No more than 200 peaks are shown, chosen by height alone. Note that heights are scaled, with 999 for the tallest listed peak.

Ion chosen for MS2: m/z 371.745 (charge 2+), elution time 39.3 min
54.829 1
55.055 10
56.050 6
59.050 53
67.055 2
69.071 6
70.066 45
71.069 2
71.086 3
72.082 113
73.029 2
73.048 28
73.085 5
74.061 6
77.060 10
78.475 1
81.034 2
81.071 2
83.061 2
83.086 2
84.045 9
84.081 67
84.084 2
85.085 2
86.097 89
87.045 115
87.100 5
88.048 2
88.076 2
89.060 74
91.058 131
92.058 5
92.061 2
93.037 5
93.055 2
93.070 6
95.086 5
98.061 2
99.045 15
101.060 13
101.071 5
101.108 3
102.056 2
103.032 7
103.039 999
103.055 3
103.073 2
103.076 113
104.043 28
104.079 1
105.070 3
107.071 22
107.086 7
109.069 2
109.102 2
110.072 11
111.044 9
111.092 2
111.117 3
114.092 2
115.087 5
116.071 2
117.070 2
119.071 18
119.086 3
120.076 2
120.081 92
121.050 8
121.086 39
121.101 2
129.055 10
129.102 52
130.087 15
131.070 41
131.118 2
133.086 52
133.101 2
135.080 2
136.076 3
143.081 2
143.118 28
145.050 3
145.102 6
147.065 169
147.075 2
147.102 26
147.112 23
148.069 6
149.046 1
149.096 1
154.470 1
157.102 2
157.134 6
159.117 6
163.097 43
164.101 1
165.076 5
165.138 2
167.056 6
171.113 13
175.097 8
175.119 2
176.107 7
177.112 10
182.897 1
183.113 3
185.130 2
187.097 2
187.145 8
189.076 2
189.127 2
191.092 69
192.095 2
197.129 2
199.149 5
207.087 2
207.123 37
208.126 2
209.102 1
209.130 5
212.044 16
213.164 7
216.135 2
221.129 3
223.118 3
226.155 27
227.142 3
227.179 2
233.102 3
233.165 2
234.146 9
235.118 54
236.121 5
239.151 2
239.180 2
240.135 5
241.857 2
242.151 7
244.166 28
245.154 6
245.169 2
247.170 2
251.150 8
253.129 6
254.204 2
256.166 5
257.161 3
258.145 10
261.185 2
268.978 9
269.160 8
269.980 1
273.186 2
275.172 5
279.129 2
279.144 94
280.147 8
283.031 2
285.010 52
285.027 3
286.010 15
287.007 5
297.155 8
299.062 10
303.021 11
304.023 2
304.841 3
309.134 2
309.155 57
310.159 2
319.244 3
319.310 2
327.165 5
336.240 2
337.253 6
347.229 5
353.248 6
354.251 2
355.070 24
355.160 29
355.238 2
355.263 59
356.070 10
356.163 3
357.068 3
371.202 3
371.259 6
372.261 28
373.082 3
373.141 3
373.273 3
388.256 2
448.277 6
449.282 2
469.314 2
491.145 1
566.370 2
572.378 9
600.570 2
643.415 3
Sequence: VAALIQK, likely, 75%
Measured neutral mass: 741.475 Da
What each peak is: 72.082 is imm. V, 73.085 is imm. V isotope, 84.045 is imm. Q-NH3, 84.081 is imm. K-NH3, 85.085 is imm. K-NH3 isotope, 86.097 is imm. L/I, 87.100 is imm. L/I isotope, 101.071 is imm. Q, 101.108 is imm. K, 129.102 is y1-H2O, 130.087 is y1-NH3, 143.118 is a2, 147.112 is y1, 171.113 is b2, 242.151 is b3, 257.161 is y2-H2O, 258.145 is y2-NH3, 275.172 is y2, 355.238 is b4, 388.256 is y3, 572.378 is y5, 643.415 is y6

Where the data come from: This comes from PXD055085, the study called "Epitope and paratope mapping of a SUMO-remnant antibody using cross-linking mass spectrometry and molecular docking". Derived from Oryctolagus sp. 'Rabbit_OD'. The study characterises a rabbit SUMO-remnant antibody that enriches peptides carrying the NQTGG remnant. It uses de novo sequencing of the antibody after digestion with different proteases, and cross-linking of the antibody with NQTGG-containing peptides, to map the paratope and key residues in the complementarity-determining regions. Antibody denatured in SDC/TCEP, alkylated with chloroacetamide, digested with various proteases (trypsin, chymotrypsin, LysC, GluC, AspN, others); antibody-peptide complexes cross-linked with DSS, DSSO or TBDSPP; nanoLC-MS/MS on Orbitrap instruments, some with FAIMS. Conditions of this sample: material: purified SUMO-remnant antibody; dose: 1 µg antibody; extract: AspN digest. The digesting enzyme was trypsin. Fragmentation type: HCD.